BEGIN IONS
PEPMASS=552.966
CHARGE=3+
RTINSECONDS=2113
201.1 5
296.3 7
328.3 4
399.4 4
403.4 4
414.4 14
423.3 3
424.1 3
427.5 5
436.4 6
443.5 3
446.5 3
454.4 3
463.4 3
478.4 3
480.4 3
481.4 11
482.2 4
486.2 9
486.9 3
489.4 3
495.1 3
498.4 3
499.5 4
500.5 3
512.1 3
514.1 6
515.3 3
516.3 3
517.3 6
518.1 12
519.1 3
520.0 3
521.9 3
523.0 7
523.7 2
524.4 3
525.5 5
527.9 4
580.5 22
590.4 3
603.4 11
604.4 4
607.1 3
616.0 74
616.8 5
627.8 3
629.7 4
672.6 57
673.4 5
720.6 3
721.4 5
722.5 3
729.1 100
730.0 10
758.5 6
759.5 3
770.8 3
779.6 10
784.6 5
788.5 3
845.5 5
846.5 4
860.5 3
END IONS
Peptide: VTLLADK[Carbamidomethyl]AGQAEVER
Match confidence: 40%
Runners-up: VTLLAD[Carbamidomethyl]KAGQAEVER (20%); VTLLADKAGQAE[Carbamidomethyl]VER (5%); something else (35%)
Too few site-determining ions to place the modification firmly.
Measured neutral mass: 1655.876 Da
Matched peaks, assuming the first:
201.1,b2+
403.4,y3+
481.4,b5-NH3+
498.4,b5+
580.5,y10++
603.4,y5+
604.4,y5+ 13C
616.0,y11++
672.6,y12++
729.1,y13++
779.6,y14++
788.5,y7+

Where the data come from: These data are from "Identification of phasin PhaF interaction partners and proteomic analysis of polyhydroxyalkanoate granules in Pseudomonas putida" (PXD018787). The analysed material came from Pseudomonas putida KT2440. Sample conditions: strain: KT2440; material: PHA granules; medium: M63 nitrogen-limited minimal medium with 15 mM sodium octanoate; time: 24 hours; extract: sucrose gradient granule isolation. Proteolysis was carried out with trypsin. Mass spectrometer LTQ Orbitrap Velos, fragmentation CID. Fragment tolerance: 0.5 m/z.